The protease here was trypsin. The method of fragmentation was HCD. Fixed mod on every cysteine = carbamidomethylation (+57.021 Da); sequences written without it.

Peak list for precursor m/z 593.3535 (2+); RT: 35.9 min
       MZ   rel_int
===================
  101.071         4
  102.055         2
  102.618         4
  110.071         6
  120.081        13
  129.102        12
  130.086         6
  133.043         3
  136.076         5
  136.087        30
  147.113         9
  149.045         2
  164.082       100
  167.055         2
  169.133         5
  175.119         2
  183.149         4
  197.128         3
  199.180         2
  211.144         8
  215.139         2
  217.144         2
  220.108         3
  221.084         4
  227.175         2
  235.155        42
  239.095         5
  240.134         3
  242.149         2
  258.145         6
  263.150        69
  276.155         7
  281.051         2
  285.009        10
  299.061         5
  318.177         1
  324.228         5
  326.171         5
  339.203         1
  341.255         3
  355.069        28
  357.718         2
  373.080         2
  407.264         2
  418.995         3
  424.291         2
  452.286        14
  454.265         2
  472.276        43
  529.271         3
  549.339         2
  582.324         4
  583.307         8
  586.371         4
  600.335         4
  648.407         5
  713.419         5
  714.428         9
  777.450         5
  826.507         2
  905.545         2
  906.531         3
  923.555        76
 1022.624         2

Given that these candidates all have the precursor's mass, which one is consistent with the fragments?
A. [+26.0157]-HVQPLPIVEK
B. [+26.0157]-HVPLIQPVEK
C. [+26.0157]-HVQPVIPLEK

Answer: B ([+26.0157]-HVPLIQPVEK). A count of matched b and y ions gives 6 for A, 13 for B and 6 for C.

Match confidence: very likely, 85%
Peak assignments: 164.082 b1; 923.555 y8; 263.150 b2; 472.276 y4; 235.155 a2; 136.087 a1; 452.286 int(PLIQ); 129.102 y1-H2O; 714.428 b6; 147.113 y1; 211.144 int(PL); 583.307 y5-NH3; 276.155 y2; 258.145 y2-H2O; 110.071 imm(H); 130.086 y1-NH3; 324.228 int(PLI); 326.171 int(PVE); 713.419 y6; 648.407 int(PLIQPV); 169.133 int(VP-CO); 586.371 b5; 582.324 y5-H2O; 183.149 int(PL-CO); 101.071 imm(Q); 600.335 y5; 197.128 int(VP); 906.531 y8-NH3; 102.055 imm(E); 199.180 int(LI-CO); 242.149 int(IQ); 454.265 y4-H2O; 1022.624 y9; 826.507 y7; 549.339 int(PLIQP); 357.718 b6++; 905.545 y8-H2O; 227.175 int(LI); 339.203 int(IQP)